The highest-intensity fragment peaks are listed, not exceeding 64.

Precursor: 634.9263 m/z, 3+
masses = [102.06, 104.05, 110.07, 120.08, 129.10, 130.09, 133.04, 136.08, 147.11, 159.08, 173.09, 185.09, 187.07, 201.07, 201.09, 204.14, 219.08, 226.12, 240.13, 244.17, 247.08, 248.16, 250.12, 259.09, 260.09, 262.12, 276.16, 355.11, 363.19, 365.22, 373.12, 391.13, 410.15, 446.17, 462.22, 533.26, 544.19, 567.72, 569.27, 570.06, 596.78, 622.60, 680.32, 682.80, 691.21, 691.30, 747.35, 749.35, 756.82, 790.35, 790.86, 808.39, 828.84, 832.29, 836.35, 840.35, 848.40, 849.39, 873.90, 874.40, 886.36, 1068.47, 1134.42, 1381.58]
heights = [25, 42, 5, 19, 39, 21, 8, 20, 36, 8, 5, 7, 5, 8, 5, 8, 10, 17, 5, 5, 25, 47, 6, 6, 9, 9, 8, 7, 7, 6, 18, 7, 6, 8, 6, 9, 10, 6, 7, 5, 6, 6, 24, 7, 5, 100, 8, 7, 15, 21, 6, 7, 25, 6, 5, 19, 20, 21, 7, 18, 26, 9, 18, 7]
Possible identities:
1. MDGSMPSEMESSRN[+0.9840]DTK [0.99]
Mods: deamidation on N14; Formula: C72H119N21O33S3; Error: +6.8 ppm; Matched intensity: 55%; Cleavages seen: 9 of 16; Precursor neutral mass: 1901.757 Da
Peak labels:
immonium E 102.06
immonium M 104.05
y1-H2O 129.10
y1-NH3 130.09
y1 147.11
y3-H2O^2 173.09
int. PS 185.09
a2 219.08
b2 247.08
y2 248.16
int. DGS 260.09
y3 363.19
b4-H2O 373.12
b4 391.13
y12-NH3^2 682.80
y12^2 691.30
y13^2 756.82
y7 808.39
y15^2 828.84
y16^2 886.36
y9 1068.47
y12 1381.58

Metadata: Source species: Homo sapiens. Recorded for this sample: material: colorectal tissue, microdissected cells (FFPE); clinical group: adenoma. Digestion of the proteins employed trypsin. How were the ions fragmented? By HCD.